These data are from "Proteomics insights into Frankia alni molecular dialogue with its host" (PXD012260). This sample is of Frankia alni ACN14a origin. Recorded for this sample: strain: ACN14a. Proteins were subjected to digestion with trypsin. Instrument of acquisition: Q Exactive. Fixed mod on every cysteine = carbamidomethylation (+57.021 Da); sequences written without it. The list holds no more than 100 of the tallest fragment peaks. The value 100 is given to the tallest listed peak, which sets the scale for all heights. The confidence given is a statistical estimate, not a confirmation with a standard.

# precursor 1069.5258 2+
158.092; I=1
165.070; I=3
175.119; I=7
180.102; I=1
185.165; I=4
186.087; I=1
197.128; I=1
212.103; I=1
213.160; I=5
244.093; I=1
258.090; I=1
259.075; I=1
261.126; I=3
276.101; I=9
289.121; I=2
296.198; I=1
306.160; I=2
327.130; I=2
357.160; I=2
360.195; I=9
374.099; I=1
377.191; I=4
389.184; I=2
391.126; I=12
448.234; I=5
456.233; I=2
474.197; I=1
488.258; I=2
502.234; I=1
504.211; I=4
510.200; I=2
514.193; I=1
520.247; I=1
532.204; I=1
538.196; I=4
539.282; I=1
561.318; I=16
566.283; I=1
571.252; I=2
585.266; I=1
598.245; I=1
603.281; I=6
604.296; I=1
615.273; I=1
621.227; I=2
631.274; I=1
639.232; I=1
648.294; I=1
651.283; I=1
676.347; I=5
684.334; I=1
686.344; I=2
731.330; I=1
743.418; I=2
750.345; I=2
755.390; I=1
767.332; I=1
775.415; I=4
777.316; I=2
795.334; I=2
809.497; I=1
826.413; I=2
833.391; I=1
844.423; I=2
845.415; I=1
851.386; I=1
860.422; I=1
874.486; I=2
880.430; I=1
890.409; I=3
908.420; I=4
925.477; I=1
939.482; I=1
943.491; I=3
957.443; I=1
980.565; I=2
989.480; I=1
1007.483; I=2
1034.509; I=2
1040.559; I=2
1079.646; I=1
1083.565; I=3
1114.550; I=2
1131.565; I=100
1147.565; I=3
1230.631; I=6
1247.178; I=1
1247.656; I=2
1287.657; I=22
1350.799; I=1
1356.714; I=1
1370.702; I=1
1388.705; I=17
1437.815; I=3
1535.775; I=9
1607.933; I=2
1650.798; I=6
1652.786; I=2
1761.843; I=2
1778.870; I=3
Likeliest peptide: VIM(ox)QDFTGVPCVVDLAAMR (very high)
Chemical formula: C92H152N24O28S3 | Theoretical neutral mass: 2137.0370 Da | Share of listed intensity explained: 80% | Neutral mass: 2137.037 Da | Order taken from the database: V1-I2
Fragment assignments: 175.12 y1 | 306.16 y2 | 377.19 y3 | 448.23 y4 | 561.32 y5 | 676.35 y6 | 775.42 y7 | 874.49 y8 | 1034.51 y9 | 1131.57 y10 | 566.28 y10^2 | 1230.63 y11 | 1287.66 y12 | 1388.71 y13 | 1535.78 y14 | 1650.80 y15 | 1778.87 y16 | 213.16 b2 | 360.20 b3 | 488.26 b4 | 603.28 b5 | 750.35 b6 | 851.39 b7 | 908.42 b8 | 1007.48 b9 | 1761.84 b16 | 158.09 y1-17 | 1114.55 y10-17 | 1370.70 y13-18 | 686.34 y13-17^2 | 296.20 b3-64 | 539.28 b5-64 | 585.27 b5-18 | 833.39 b7-18 | 844.42 b8-64 | 890.41 b8-18 | 943.49 b9-64 | 989.48 b9-18 | 185.17 a2 | 880.43 a8 | 197.13 int VP | 244.09 int QD | 258.09 int PC | 261.13 int IM(ox) | 276.10 int M(ox)Q | 357.16 int VPC | 389.18 int IM(ox)Q | 391.13 int M(ox)QD | 504.21 int IM(ox)QD | 538.20 int M(ox)QDF | 571.25 int PCVVD